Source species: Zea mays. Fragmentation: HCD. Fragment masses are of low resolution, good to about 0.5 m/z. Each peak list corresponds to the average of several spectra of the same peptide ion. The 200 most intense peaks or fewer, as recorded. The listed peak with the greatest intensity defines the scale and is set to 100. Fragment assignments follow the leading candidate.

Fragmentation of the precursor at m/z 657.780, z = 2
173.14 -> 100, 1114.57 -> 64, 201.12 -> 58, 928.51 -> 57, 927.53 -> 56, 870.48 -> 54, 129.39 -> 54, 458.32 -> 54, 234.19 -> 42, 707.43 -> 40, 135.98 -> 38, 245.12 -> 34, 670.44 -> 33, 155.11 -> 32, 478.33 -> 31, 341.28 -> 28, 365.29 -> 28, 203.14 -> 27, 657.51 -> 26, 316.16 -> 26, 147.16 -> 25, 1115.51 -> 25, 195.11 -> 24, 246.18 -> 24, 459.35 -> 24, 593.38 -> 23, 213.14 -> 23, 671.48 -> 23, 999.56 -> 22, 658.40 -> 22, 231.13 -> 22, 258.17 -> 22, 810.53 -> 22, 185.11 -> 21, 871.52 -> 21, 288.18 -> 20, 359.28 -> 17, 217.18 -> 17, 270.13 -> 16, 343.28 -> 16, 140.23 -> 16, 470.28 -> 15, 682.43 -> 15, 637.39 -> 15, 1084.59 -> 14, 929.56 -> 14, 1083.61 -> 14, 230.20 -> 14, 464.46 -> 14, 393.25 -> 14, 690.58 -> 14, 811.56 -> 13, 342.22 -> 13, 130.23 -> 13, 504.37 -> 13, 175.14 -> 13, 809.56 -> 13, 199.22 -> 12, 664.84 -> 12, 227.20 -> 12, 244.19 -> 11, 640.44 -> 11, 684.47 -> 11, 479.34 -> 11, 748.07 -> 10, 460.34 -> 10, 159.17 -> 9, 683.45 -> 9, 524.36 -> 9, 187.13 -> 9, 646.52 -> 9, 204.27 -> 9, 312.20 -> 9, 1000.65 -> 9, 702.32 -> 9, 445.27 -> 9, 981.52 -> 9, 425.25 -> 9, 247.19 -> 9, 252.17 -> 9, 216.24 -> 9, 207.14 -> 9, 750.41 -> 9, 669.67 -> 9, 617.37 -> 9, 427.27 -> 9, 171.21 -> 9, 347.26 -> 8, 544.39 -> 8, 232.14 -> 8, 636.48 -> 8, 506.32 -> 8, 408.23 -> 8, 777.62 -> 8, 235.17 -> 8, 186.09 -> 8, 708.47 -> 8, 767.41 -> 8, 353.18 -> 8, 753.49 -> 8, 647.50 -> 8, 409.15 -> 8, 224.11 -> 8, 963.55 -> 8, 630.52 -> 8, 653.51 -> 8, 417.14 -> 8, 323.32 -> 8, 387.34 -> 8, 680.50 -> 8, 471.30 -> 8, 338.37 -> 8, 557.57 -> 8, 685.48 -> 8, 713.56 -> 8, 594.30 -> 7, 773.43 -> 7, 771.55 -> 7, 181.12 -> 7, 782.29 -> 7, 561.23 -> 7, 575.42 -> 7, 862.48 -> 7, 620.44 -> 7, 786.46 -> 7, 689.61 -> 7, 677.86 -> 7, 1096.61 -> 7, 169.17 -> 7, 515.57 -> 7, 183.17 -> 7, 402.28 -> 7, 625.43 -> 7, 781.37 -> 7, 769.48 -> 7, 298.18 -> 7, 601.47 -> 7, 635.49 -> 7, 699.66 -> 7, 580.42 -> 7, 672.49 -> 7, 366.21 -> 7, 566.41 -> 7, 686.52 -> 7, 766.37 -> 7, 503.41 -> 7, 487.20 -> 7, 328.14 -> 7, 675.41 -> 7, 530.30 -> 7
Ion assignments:
135.98: imm Y
147.16: y1
173.14: a2
183.17: b2-H2O
201.12: b2
217.18: y2-NH3
234.19: y2
288.18: a3
298.18: b3-H2O
316.16: b3
347.26: y3-H2O
365.29: y3
366.21: y3+i
417.14: a4
445.27: b4
478.33: y4
479.34: y4+i
575.42: y5-H2O
593.38: y5
594.30: y5+i
707.43: y6
708.47: y6+i
870.48: y7
871.52: y7+i
981.52: y8-H2O
999.56: y8
1000.65: y8+i
1096.61: y9-H2O
1114.57: y9
1115.51: y9+i
Top candidate: AEDEYNDLMSK
Match confidence: confident
Modified residues: none | Elemental formula: C54H83N13O23S | Calculated mass: 1313.5445 Da | Matched intensity: 32% | Bonds covered: 9 of 10 | Residues whose order the peaks leave open: A1-E2